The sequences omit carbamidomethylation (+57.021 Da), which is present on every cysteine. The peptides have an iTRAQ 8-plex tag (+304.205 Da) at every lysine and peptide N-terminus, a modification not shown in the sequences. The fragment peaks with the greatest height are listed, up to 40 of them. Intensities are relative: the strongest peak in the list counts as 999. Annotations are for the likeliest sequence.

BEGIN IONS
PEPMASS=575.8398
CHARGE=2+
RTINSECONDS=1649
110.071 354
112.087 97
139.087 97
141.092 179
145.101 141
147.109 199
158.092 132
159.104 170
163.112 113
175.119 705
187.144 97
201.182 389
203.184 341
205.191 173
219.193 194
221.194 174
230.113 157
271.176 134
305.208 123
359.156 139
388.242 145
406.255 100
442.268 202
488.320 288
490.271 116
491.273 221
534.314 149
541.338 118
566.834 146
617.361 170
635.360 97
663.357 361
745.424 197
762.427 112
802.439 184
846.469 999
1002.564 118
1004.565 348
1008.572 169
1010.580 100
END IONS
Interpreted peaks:
* 175.119 = y1 +R
* 488.320 = y4 +VTL
* 617.361 = y5 +E
* 745.424 = y6 +Q
* 406.255 = b1 +T
* 534.314 = b2 +Q
* 663.357 = b3 +E
* 762.427 = b4 +V
* 158.092 = y1-NH3
* 271.176 = y2-NH3
* 635.360 = a3
* 566.834 = p-H2O²⁺
* 112.087 = Imm-R-NH3
Assignment: TQEVTLR, probability 0.98
PTMs: only the fixed ones | Calculated mass: 1149.6660 Da | Share of listed intensity explained: 32% | Residues the ladder does not order: T5-L6

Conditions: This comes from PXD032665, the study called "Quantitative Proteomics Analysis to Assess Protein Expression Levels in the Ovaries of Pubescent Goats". The sample material stems from Capra hircus. Sample conditions: strain: Anhui white goat; material: ovary; itraq mix: prepubertal and pubertal ovaries. The digesting enzyme was trypsin. Recorded on Q Exactive HF.